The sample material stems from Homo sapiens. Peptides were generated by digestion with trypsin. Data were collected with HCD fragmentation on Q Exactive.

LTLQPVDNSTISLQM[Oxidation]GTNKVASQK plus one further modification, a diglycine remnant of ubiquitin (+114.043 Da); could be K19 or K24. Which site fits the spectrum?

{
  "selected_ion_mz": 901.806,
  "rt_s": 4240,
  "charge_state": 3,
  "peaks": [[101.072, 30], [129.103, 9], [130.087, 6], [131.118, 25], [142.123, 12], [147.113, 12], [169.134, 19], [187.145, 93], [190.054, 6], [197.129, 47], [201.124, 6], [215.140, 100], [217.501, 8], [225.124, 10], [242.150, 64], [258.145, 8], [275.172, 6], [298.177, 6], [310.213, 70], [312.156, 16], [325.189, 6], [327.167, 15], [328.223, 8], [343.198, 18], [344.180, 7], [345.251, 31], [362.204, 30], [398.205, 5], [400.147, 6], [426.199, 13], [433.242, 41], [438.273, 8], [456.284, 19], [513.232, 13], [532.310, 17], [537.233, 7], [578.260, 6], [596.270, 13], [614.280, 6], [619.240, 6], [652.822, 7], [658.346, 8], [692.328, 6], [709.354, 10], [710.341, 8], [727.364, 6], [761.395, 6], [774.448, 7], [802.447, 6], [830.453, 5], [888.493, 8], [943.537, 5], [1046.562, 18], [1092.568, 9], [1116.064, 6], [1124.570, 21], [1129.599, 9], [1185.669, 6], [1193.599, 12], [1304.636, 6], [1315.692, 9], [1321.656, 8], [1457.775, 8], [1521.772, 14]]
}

The modification is assigned to K19: LTLQPVDNSTISLQM[Oxidation]GTNK[GG]VASQK. The site that agrees with y3+ at 362.204, y4+ at 433.242 and y5+ at 532.310 is K19 and not K24.

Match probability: 99%
Peaks accounted for:
- 147.11: y1+
- 275.17: y2+
- 362.20: y3+
- 433.24: y4+
- 532.31: y5+
- 774.45: y6+
- 888.49: y7+
- 1046.56: y9+
- 1193.60: y10+
- 1321.66: y11+
- 1521.77: y13+
- 761.40: y13++
- 1124.57: y20++
- 215.14: b2+
- 328.22: b3+
- 456.28: b4+
- 129.10: y1-H2O+
- 130.09: y1-NH3+
- 258.15: y2-NH3+
- 1129.60: y10-CH4SO+
- 1304.64: y11-NH3+
- 652.82: y11-NH3++
- 709.35: y12-NH3++
- 1457.78: y13-CH4SO+
- 1092.57: y20-CH4SO++
- 1116.06: y20-NH3++
- 197.13: b2-H2O+
- 310.21: b3-H2O+
- 438.27: b4-H2O+
- 187.15: a2+
- 201.12: internal IS
- 242.15: internal LQ
- 312.16: internal PVD
- 325.19: internal QPV
- 343.20: internal TLQ
- 426.20: internal PVDN
- 513.23: internal PVDNS
- 614.28: internal PVDNST
- 101.07: imm. Q